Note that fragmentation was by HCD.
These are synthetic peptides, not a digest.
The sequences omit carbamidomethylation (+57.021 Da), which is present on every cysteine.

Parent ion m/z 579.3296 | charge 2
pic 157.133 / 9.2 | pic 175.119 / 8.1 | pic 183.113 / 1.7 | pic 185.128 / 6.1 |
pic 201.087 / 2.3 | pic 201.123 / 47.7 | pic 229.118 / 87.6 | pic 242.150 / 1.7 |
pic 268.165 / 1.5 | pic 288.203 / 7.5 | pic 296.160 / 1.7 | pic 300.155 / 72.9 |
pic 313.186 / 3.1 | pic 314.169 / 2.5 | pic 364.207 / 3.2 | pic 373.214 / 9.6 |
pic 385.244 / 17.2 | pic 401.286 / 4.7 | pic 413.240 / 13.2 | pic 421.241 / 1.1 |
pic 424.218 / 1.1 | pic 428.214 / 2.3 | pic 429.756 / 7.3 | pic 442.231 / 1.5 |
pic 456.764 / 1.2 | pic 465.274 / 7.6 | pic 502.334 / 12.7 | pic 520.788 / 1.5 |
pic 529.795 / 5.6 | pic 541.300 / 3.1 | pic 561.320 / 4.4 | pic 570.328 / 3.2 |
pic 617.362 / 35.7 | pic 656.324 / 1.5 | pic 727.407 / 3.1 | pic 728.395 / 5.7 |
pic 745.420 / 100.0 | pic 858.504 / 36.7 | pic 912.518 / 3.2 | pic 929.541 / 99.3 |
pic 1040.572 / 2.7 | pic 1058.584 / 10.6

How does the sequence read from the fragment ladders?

The precursor sits at m/z 579.3296 with charge 2+, so the neutral mass is 1156.645 Da.

y series, C-terminal residue first, counted from water plus a proton (19.018):
y1 175.119: +156.101 = R
y2 288.203: +113.084 = L/I
y3 401.286: +113.083 = L/I
y4 502.334: +101.048 = T
y5 617.362: +115.028 = D
y6 745.420: +128.058 = Q
y7 858.504: +113.084 = L/I
y8 929.541: +71.037 = A
y9 1058.584: +129.043 = E
The whole peptide (MH+) lies 99.07 above the last y ion, matching V

Start at 1.007 (a proton) and follow the b series from the N-terminus:
b2 229.118: +228.111 = perhaps D + L/I, or E + V, or M + P (order unknown)
b3 300.155: +71.037 = A
b4 413.240: +113.085 = L/I
b5 541.300: +128.060 = Q
b6 656.324: +115.024 = D

Spectrum assigned to VEAIQDTILR (calc. 1156.645 Da). The ladders do not distinguish L from I.

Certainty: 99%
Matched peaks: [(157.133, "internal-AI-CO"), (175.119, "y1"), (185.128, "internal-AI"), (201.087, "internal-EA"), (201.123, "a2"), (229.118, "b2"), (242.150, "internal-IQ"), (288.203, "y2"), (296.160, "internal-EAI-H2O"), (300.155, "b3"), (313.186, "internal-AIQ"), (314.169, "internal-EAI"), (364.207, "y6-H2O++"), (373.214, "y6++"), (385.244, "a4"), (401.286, "y3"), (413.240, "b4"), (421.241, "y7-NH3++"), (428.214, "internal-AIQD"), (429.756, "y7++"), (442.231, "internal-EAIQ"), (456.764, "y8-NH3++"), (465.274, "y8++"), (502.334, "y4"), (520.788, "y9-H2O++"), (529.795, "y9++"), (541.300, "b5"), (570.328, "p-H2O++"), (617.362, "y5"), (656.324, "b6"), (727.407, "y6-H2O"), (728.395, "y6-NH3"), (745.420, "y6"), (858.504, "y7"), (912.518, "y8-NH3"), (929.541, "y8"), (1040.572, "y9-H2O"), (1058.584, "y9")]